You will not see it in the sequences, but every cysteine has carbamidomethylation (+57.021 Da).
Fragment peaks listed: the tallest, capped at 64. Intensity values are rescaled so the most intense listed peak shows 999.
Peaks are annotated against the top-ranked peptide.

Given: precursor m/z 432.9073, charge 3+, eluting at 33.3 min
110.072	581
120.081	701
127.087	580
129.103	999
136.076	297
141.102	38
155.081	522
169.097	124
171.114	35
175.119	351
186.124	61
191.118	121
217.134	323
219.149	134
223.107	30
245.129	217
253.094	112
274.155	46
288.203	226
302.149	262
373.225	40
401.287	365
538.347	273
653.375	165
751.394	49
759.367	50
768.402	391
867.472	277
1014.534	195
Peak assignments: imm H 110.072, imm F 120.081, int(GP-CO) 127.087, int(GP) 155.081, b2-NH3 169.097, y1 175.119, b2 186.124, int(PF-CO) 217.134, int(PF) 245.129, int(DH) 253.094, y2 288.203, int(GPF) 302.149, y3 401.287, y4 538.347, y5 653.375, b7 759.367, y6 768.402, y7 867.472, y8 1014.534
Best candidate: KGPFVDDHLLR - secure
Modifications: none
Chemical formula: C59H93N17O16
Theoretical neutral mass: 1295.6986 Da
Cleavages seen: 9 of 10
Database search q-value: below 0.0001
Source protein: 30S ribosomal protein S19 (rpsS, A0ACD4B4A0)
Position in protein: 7-17
Order taken from the database: K1-G2

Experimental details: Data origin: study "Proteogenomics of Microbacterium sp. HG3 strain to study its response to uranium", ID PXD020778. Sample: Microbacterium sp. Recorded for this sample: strain: HG3. Protein digestion was performed with trypsin. Data were collected on Q Exactive HF.